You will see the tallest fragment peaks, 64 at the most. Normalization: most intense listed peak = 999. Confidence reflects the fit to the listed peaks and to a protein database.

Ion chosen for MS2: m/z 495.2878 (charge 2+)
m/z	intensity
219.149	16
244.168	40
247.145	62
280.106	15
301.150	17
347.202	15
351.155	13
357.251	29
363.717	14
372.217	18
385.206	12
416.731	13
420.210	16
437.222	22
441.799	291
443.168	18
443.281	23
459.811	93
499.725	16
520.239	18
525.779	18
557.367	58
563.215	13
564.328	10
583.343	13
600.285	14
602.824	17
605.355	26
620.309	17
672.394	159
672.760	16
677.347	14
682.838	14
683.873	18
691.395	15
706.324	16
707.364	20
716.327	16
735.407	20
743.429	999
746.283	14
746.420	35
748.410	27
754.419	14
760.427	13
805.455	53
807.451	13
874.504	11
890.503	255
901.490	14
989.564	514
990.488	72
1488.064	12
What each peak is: {"y2 +PK": 244.17, "y3 +L": 357.25, "y4 +K(lac)": 557.37, "y5 +D": 672.39, "y6 +A": 743.43, "y6²⁺": 372.22, "y7 +F": 890.50, "b2 +VF": 247.15, "b6": 746.42, "a2": 219.15, "p": 989.56}
Putative peptide: VFADK(lac)LPK, 0.75
Measured neutral mass: 988.561 Da

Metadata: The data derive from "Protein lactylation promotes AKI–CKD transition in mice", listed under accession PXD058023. The analysed material came from Mus musculus. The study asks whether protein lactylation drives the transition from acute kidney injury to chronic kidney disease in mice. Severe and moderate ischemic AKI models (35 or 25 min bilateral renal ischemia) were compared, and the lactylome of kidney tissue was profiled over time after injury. Sample details: material: kidney. Cleavage enzyme: trypsin. Measured on timsTOF Pro. Where isotope peaks gave a fragment's charge, it was converted to its singly charged m/z.